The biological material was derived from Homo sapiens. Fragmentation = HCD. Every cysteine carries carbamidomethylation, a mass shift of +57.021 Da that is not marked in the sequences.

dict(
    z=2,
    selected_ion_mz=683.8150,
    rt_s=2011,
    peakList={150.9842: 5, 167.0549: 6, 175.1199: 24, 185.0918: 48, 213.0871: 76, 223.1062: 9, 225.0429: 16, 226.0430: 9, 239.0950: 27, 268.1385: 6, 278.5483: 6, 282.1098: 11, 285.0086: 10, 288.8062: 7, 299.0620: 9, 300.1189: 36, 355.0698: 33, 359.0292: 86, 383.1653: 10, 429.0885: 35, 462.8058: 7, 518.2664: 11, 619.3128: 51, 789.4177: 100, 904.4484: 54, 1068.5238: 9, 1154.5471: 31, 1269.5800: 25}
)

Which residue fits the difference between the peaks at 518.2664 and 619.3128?
The spacing of 101.0464 matches threonine (T), whose residue mass is 101.0477.

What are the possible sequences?
PDSYDGITTNQR (very high, 99%)

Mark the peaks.
175.1199 -> y1, 185.0918 -> a2, 213.0871 -> b2, 282.1098 -> b3-H2O, 300.1189 -> b3, 518.2664 -> y4, 619.3128 -> y5, 789.4177 -> y7, 904.4484 -> y8, 1154.5471 -> y10, 1269.5800 -> y11

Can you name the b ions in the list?
b2 and b3.

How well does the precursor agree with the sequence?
-0.5 ppm, based on a calculated m/z of 683.8153.

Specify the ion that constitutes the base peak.
The signal at m/z 789.4177 is annotated y7: the last 7 residues (GITTNQR), charge 1+.

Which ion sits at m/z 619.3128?
The peak at m/z 619.3128 is y5: the last 5 residues (TTNQR), charge 1+.